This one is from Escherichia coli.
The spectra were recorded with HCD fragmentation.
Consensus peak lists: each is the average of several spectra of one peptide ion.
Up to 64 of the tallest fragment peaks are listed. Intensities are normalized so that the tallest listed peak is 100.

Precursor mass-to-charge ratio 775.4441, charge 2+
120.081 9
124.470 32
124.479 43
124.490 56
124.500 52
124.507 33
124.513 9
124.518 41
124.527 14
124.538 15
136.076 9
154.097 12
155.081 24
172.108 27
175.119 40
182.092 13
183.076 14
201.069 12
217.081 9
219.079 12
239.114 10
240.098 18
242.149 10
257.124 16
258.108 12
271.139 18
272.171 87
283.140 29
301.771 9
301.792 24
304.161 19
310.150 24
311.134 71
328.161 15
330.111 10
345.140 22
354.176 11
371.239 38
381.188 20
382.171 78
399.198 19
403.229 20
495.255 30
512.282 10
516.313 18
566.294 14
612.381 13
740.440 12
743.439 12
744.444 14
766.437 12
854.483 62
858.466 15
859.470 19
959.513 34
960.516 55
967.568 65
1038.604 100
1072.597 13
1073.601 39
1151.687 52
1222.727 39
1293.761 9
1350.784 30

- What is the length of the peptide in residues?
  Peptide length = 15 residues.

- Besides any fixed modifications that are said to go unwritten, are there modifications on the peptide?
  No modifications to list.

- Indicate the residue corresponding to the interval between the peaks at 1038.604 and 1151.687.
  The separation is 113.083, consistent with leucine or isoleucine (L/I) at residue mass 113.084.

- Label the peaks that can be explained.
  172.11 is a2; 175.12 is y1; 182.09 is b2-H2O; 183.08 is b2-NH3; 239.11 is b3-H2O; 240.10 is b3-NH3; 242.15 is int(QI); 257.12 is b3; 271.14 is int(AGAA); 272.17 is y2; 310.15 is b4-H2O; 311.13 is b4-NH3; 328.16 is b4; 371.24 is y3; 381.19 is b5-H2O; 382.17 is b5-NH3; 399.20 is b5; 495.26 is b6-NH3; 512.28 is b6; 566.29 is b7-NH3; 612.38 is y5; 740.44 is y6; 766.44 is precursor-H2O²⁺; 854.48 is y7; 967.57 is y8; 1038.60 is y9; 1151.69 is y10; 1222.73 is y11; 1293.76 is y12; 1350.78 is y13

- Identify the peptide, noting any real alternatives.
  QAGAALAINQQIVPR (confidence 99%)